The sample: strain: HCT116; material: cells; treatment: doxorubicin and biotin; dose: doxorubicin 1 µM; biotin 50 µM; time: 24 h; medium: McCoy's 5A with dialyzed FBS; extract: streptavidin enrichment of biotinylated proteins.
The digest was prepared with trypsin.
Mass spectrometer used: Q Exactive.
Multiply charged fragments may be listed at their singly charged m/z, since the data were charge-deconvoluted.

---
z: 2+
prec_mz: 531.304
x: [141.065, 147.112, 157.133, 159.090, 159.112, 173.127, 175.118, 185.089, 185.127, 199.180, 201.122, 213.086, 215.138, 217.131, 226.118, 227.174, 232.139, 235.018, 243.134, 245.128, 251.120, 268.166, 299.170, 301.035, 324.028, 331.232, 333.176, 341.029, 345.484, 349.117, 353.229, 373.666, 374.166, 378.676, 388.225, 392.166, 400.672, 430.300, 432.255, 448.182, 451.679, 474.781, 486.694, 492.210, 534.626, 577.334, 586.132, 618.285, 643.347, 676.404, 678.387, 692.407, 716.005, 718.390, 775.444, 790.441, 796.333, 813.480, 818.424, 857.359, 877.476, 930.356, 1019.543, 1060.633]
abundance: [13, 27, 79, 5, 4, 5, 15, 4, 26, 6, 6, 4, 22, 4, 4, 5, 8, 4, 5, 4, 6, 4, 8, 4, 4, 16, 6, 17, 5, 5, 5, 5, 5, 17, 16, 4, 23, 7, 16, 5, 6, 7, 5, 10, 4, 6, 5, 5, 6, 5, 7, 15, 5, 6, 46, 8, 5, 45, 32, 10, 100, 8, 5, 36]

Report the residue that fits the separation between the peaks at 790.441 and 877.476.
A gap of 87.035 fits serine (S), residue mass 87.032.

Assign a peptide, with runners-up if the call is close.
AISNM[+15.9949]VVALK
ID confidence: 0.99

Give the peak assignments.
  147.112 y1
  157.133 a2
  185.127 b2
  331.232 y3
  349.117 internal SNM[+15.9949]
  430.300 y4
  448.182 internal SNM[+15.9949]V
  676.404 y6
  790.441 y7
  813.480 y8-CH4SO
  877.476 y8

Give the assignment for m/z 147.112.
The peak at m/z 147.112 is assigned to y1, which represents the last residue (K), charge 1+.

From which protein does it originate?
Acetyl-CoA carboxylase 1 (ACACA, Q13085), residues 570 to 579; number of other genes with the same peptide: 1.

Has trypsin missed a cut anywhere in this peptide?
No.

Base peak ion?
The signal at m/z 877.476 corresponds to y8, namely the last 8 residues (SNMVVALK), charge 1+.